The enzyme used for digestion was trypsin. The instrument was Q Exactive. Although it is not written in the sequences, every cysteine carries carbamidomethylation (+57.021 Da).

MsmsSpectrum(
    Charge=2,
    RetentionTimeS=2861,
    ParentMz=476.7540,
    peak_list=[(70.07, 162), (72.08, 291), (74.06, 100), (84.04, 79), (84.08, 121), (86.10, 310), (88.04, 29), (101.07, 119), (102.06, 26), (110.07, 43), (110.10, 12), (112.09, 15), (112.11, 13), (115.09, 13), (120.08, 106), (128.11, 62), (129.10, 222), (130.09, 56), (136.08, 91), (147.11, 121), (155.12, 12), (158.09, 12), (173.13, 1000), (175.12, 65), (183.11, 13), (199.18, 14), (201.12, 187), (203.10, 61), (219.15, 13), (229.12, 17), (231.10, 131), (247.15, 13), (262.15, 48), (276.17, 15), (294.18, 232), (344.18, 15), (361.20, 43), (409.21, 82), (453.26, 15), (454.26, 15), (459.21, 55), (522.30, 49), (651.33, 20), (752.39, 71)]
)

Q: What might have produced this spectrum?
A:
1) TVTELDFK: very strong

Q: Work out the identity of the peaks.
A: 72.08 (imm. V); 74.06 (a1); 84.04 (imm. E-H2O); 84.08 (imm. K-NH3); 86.10 (imm. L/I); 88.04 (imm. D); 102.06 (imm. E); 120.08 (imm. F); 129.10 (y1-H2O); 130.09 (y1-NH3); 147.11 (y1); 173.13 (a2); 183.11 (b2-H2O); 201.12 (b2); 203.10 (internal TE-CO); 229.12 (internal LD); 231.10 (internal TE); 276.17 (y2-H2O); 294.18 (y2); 344.18 (internal TEL); 409.21 (y3); 459.21 (internal TELD); 522.30 (y4); 651.33 (y5); 752.39 (y6)

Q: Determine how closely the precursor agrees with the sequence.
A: Computed m/z 476.7529, giving +2.2 ppm error.